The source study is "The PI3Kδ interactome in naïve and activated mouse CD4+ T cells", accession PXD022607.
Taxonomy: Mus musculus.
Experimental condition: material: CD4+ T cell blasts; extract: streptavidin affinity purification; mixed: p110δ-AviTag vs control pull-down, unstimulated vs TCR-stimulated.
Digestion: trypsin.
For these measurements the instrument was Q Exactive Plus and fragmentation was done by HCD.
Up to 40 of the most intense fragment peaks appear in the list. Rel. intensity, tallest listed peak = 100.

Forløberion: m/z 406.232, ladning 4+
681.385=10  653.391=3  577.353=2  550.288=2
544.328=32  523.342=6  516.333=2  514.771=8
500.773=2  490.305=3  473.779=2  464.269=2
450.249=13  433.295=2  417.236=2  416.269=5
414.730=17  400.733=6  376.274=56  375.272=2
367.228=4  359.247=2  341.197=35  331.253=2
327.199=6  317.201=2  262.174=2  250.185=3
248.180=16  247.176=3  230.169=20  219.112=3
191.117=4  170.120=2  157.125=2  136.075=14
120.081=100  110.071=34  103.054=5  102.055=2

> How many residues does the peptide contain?
It has 10 residues.

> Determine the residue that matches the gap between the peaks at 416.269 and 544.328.
The separation is 128.059, consistent with glutamine (Q) at residue mass 128.059.

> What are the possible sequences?
#1 (tmt)-SVQHFAEAFK(tmt) [firm, 99%]

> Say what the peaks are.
{"376.274": "y1", "523.342": "y2", "262.174": "y2++", "317.201": "b1", "416.269": "b2", "544.328": "b3", "681.385": "b4", "341.197": "b4++", "414.730": "b5++", "450.249": "b6++", "514.771": "b7++", "550.288": "b8++", "359.247": "y1-NH3", "577.353": "y3-NH3", "516.333": "a3", "653.391": "a4", "191.117": "int FA-CO", "219.112": "int FA", "102.055": "imm E", "110.071": "imm H", "120.081": "imm F", "230.169": "tag ion"}

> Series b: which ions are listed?
b1, b2, b3, b4, b5, b6, b7 and b8.

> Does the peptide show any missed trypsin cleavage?
The peptide contains none.

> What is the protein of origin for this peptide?
WW domain-containing oxidoreductase (Wwox, Q91WL8), residues 189 to 198.

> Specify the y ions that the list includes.
y1 and y2.